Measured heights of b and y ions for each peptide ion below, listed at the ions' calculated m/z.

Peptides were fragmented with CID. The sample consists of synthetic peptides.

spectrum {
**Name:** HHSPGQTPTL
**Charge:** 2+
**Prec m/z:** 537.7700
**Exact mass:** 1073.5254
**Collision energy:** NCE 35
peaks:
233.150[8](y2) 258.619[3](b5^2)
275.125[21](b2) 330.202[89](y3)
362.157[11](b3) 373.172[3](b7^2)
421.699[8](b8^2) 431.250[45](y4)
472.223[61](b9^2) 516.231[11](b5)
644.290[47](b6) 713.383[26](y7)
745.338[100](b7) 800.415[18](y8)
}

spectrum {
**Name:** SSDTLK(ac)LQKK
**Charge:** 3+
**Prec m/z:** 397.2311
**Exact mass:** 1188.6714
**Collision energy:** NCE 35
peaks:
147.113[5](y1) 175.071[8](b2)
343.732[1](y5^2) 391.146[70](b4)
450.797[8](y7^2) 508.311[100](y8^2)
551.827[27](y9^2)
}

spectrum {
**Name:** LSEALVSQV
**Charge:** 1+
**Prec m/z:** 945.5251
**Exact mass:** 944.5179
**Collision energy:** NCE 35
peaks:
333.177[2](y3) 401.203[10](b4)
432.245[7](y4) 514.287[21](b5)
545.329[7](y5) 613.356[93](b6)
616.366[7](y6) 700.388[21](b7)
745.409[4](y7) 828.446[100](b8)
}

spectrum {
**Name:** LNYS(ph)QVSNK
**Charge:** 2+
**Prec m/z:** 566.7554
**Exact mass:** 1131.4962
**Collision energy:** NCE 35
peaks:
228.134[57](b2) 261.156[19](y2)
288.161[1](y5^2) 348.188[100](y3)
391.198[19](b3) 447.256[33](y4)
453.192[17](y7^2) 558.196[65](b4)
575.315[11](y5) 686.255[8](b5)
742.313[47](y6) 785.323[26](b6)
872.355[7](b7) 905.376[85](y7)
986.398[8](b8) 1019.419[11](y8)
}

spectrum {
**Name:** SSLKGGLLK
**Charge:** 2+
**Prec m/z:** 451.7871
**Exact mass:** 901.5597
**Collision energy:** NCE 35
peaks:
147.113[23](y1) 175.071[7](b2)
237.140[1](b5^2) 244.166[2](y5^2)
260.197[11](y2) 288.155[2](b3)
308.213[5](y6^2) 364.755[49](y7^2)
373.281[14](y3) 378.734[2](b8^2)
408.271[35](y8^2) 416.250[6](b4)
430.302[9](y4) 473.272[2](b5)
487.324[100](y5) 530.293[2](b6)
615.419[60](y6) 643.377[22](b7)
728.503[31](y7) 756.461[53](b8)
}

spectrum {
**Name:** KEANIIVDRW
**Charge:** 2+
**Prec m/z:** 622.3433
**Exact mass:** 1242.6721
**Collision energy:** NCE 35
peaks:
205.097[1](y1) 258.145[6](b2)
329.182[5](b3) 361.198[41](y2)
442.248[1](b8^2) 443.225[3](b4)
476.225[21](y3) 493.775[2](y8^2)
520.298[25](b9^2) 556.309[21](b5)
575.294[41](y4) 669.393[12](b6)
688.378[100](y5) 768.461[9](b7)
801.462[25](y6) 883.488[27](b8)
915.505[23](y7) 986.542[61](y8)
1115.584[51](y9)
}

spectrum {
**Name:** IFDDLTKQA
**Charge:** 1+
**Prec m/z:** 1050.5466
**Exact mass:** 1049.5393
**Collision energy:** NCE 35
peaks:
346.208[4](y3) 447.256[5](y4)
491.214[7](b4) 560.340[5](y5)
604.298[9](b5) 675.367[9](y6)
705.345[20](b6) 790.394[5](y7)
833.440[27](b7) 937.463[2](y8)
961.499[100](b8)
}

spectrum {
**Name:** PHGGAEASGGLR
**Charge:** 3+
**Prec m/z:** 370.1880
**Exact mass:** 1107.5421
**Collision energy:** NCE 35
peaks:
175.119[5](y1) 201.627[16](y4^2)
235.119[5](b2) 245.143[37](y5^2)
275.124[21](b6^2) 280.661[21](y6^2)
288.203[5](y2) 292.140[33](b3)
310.643[44](b7^2) 345.224[58](y3)
349.162[9](b4) 354.159[100](b8^2)
382.670[14](b9^2) 402.246[70](y4)
411.180[9](b10^2) 420.199[9](b5)
467.723[35](b11^2) 489.278[42](y5)
506.252[7](y11^2) 549.242[16](b6)
560.315[7](y6) 620.279[21](b7)
}

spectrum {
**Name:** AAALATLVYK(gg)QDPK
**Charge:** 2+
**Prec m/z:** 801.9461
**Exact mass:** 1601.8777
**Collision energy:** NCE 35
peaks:
244.166[25](y2) 327.203[8](b4)
359.193[13](y3) 398.240[9](b5)
487.251[16](y4) 496.264[3](y7^2)
499.287[9](b6) 552.806[2](y8^2)
558.824[6](b10^2) 603.330[4](y9^2)
612.372[16](b7) 622.854[9](b11^2)
638.848[4](y10^2) 680.367[3](b12^2)
695.390[19](y11^2) 711.440[30](b8)
729.389[48](y5) 730.909[11](y12^2)
766.428[6](y13^2) 874.503[15](b9)
892.452[100](y6) 991.521[86](y7)
1104.605[33](y8) 1116.641[15](b10)
1205.652[39](y9) 1244.700[17](b11)
1276.690[18](y10) 1359.727[67](b12)
1389.774[3](y11) 1456.779[1](b13)
}

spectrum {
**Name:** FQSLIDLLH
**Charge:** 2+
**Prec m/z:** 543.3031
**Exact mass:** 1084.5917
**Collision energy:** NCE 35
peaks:
249.140[1](y4^2) 276.134[38](b2)
363.166[6](b3) 382.245[4](y3)
469.769[7](y8^2) 476.250[17](b4)
497.272[17](y4) 589.334[5](b5)
610.356[13](y5) 704.361[5](b6)
723.440[12](y6) 810.472[100](y7)
938.531[1](y8)
}

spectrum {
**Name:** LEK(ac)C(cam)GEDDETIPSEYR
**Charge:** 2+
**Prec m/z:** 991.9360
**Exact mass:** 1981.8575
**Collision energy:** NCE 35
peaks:
338.182[3](y2) 413.239[1](b3)
651.310[100](y5) 764.394[5](y6)
865.441[3](y7) 870.873[5](y14^2)
874.361[2](b7) 1109.511[2](y9)
1118.431[2](b9) 1219.478[4](b10)
1224.538[2](y10) 1332.562[45](b11)
1410.602[3](y12) 1570.633[2](y13)
1645.690[1](b14)
}

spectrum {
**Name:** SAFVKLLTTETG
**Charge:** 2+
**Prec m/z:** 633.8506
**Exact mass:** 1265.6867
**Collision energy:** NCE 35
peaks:
306.145[10](b3) 405.213[9](b4)
407.177[11](y4) 481.282[2](y9^2)
508.225[61](y5) 533.308[10](b5)
545.811[12](b10^2) 554.816[19](y10^2)
590.335[9](y11^2) 596.335[45](b11^2)
621.309[7](y6) 646.392[6](b6)
734.393[8](y7) 759.476[100](b7)
860.524[29](b8) 862.488[11](y8)
961.572[16](b9) 1090.614[19](b10)
1108.625[2](y10)
}